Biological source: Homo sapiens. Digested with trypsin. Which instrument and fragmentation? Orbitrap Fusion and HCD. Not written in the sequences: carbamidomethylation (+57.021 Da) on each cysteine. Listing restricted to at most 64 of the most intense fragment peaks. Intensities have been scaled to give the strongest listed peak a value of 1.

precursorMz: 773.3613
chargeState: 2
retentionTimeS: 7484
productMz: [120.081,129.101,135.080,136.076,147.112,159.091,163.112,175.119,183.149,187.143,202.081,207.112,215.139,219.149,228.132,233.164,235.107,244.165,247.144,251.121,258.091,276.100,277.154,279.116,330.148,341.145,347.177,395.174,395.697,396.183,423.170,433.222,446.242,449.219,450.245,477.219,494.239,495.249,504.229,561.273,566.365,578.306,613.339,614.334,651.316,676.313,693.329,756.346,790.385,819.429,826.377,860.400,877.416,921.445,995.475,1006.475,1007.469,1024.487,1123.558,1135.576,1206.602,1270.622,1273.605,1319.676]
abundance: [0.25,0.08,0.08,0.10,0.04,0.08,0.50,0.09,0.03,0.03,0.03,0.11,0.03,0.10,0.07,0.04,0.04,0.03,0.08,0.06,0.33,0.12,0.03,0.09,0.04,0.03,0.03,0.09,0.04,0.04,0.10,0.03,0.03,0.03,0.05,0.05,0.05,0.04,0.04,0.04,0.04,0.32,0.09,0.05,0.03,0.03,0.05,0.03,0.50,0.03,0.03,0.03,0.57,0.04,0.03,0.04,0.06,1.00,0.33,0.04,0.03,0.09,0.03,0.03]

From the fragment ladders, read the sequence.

From precursor m/z 773.3613 and charge 2+, the neutral mass comes to 1544.708 Da.

Start at 19.018 (water plus a proton) and follow the y series from the C-terminus:
y1 175.119: +156.101 = R
y3 450.245: +275.126 = a mass that would fit F + Q, or K + M(+15.99)
y4 578.306: +128.061 = Q
y5 693.329: +115.023 = D
y6 790.385: +97.056 = P
y7 877.416: +87.031 = S
y8 1024.487: +147.071 = F
y9 1123.558: +99.071 = V
y10 1270.622: +147.064 = F
Step from the final y ion to the whole peptide (MH+): 275.09 = a mass that would fit M(+15.99) + Q

In the b series, reading runs from the N-terminus and begins at a proton (1.007):
b? 276.100: +275.093 = a mass that would fit M(+15.99) + Q
b? 423.170: +147.070 = F
b? 756.346: +333.176 = a gap, not read here

What the steps support is {275.093}FVFSPDQ{275.126}R; they leave the rest open.

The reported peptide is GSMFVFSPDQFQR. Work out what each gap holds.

GSM accounts for the 275.093 gap (calc. 275.094).
FQ accounts for the 275.126 gap (calc. 275.127).
Calculated mass 1544.708 Da; observed 1544.708 Da.

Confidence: firm
Annotation: 120.081 [Imm-F], 175.119 [y1], 207.112 [int(FS-CO)], 219.149 [int(FV-CO)], 235.107 [int(FS)], 247.144 [int(FV)], 251.121 [int(MF-CO)], 258.091 [b3-H2O], 276.100 [b3], 279.116 [int(MF)], 341.145 [int(PDQ)], 395.174 [a4], 395.697 [y6++], 423.170 [b4], 433.222 [y3-NH3], 450.245 [y3], 504.229 [b5-H2O], 561.273 [y4-NH3], 578.306 [y4], 676.313 [y5-NH3], 693.329 [y5], 756.346 [b7], 790.385 [y6], 877.416 [y7], 1006.475 [y8-H2O], 1024.487 [y8], 1123.558 [y9], 1270.622 [y10]